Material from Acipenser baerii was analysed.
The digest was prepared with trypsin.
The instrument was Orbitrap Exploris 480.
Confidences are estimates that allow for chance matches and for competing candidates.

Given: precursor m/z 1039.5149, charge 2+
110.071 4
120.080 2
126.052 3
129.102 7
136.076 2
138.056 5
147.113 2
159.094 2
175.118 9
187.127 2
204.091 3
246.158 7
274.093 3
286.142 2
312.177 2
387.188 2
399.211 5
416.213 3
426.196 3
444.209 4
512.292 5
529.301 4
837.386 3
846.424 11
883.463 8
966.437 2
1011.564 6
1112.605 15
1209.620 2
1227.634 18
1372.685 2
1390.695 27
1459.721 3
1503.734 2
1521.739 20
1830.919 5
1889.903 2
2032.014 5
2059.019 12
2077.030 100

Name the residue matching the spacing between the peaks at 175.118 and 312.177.
A difference of 137.059 is observed; it matches histidine (H), residue mass 137.059.

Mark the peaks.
{"Imm-H": 110.071, "Imm-Y": 136.076, "y1": 175.118, "internal-DGL": 286.142, "y2": 312.177, "b4": 387.188, "y3": 399.211, "a5": 416.213, "b5-H2O": 426.196, "b5": 444.209, "y4": 512.292, "y14++": 846.424, "y7": 883.463, "y8": 1011.564, "y9": 1112.605, "y10-H2O": 1209.620, "y10": 1227.634, "y11-H2O": 1372.685, "y11": 1390.695, "y12-H2O": 1503.734, "y12": 1521.739, "y16-H2O": 1889.903}

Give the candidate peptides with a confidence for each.
IGTDGLMYDTKEEILSHR 99%

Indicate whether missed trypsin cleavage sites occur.
Total missed: 1 (after K11).

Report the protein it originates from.
Cytosolic non-specific dipeptidase (EOD39_5334, A0A444UEK5, Acipenser ruthenus), residues 1120 to 1137.